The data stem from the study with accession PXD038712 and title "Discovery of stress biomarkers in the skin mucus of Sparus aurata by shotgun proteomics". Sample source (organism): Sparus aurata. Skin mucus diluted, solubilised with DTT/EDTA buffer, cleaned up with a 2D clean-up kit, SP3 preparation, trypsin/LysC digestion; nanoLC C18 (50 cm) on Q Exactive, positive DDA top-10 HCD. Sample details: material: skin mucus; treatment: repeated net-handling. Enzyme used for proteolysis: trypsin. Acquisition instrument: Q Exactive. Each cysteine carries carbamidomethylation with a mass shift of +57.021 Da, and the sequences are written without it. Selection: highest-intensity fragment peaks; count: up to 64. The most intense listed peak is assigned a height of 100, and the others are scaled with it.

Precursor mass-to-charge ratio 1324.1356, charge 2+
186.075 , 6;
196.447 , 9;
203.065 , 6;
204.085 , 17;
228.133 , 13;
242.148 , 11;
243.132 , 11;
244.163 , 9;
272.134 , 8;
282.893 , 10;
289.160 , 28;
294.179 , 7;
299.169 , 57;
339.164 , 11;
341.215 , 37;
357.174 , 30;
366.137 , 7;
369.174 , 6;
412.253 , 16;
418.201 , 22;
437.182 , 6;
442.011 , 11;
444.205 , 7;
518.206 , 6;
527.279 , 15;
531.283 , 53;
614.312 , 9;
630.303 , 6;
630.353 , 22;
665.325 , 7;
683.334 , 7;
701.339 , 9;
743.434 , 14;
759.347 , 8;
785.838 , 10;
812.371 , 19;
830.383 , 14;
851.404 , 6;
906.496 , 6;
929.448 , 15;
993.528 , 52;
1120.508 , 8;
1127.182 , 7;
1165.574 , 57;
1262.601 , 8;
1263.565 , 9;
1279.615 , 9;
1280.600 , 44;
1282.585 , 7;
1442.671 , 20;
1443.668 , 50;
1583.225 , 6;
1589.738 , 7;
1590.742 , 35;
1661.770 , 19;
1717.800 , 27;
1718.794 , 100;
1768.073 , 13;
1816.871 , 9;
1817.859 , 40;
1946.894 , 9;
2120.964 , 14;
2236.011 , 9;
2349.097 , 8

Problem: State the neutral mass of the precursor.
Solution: Neutral mass = 2 × (m/z − 1.00728) = 2646.257 Da.

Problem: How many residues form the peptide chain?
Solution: Number of residues: 24.

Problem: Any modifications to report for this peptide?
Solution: Affirmative: deamidation on N14.

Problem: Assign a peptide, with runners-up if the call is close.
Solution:
1. AVQLDSSEVGAFYN(deam)GDSYLVLENR [99%]

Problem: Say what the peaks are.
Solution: 203.065 = int(DS) | 228.133 = int(VQ) | 242.148 = int(QL) | 243.132 = int(LE) | 272.134 = y2-NH3+ | 289.160 = y2+ | 299.169 = b3+ | 341.215 = int(VQL) | 357.174 = int(QLD) | 412.253 = b4+ | 418.201 = y3+ | 444.205 = int(QLDS) | 527.279 = b5+ | 531.283 = y4+ | 614.312 = b6+ | 630.353 = y5+ | 683.334 = b7-H2O+ | 701.339 = b7+ | 743.434 = y6+ | 812.371 = b8-H2O+ | 830.383 = b8+ | 906.496 = y7+ | 929.448 = b9+ | 993.528 = y8+ | 1165.574 = y10+ | 1262.601 = y11-H2O+ | 1263.565 = y11-NH3+ | 1280.600 = y11+ | 1443.668 = y12+ | 1590.742 = y13+ | 1661.770 = y14+ | 1718.794 = y15+ | 1817.859 = y16+ | 1946.894 = y17+ | 2120.964 = y19+ | 2236.011 = y20+ | 2349.097 = y21+

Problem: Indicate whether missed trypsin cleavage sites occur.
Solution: Missed cleavages: none.

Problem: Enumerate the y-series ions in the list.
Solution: y2, y3, y4, y5, y6, y7, y8, y10, y11, y12, y13, y14, y15, y16, y17, y19, y20 and y21.

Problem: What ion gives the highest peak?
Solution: m/z 1718.794 = y15+; the last 15 residues (GAFYNGDSYLVLENR), charge 1+.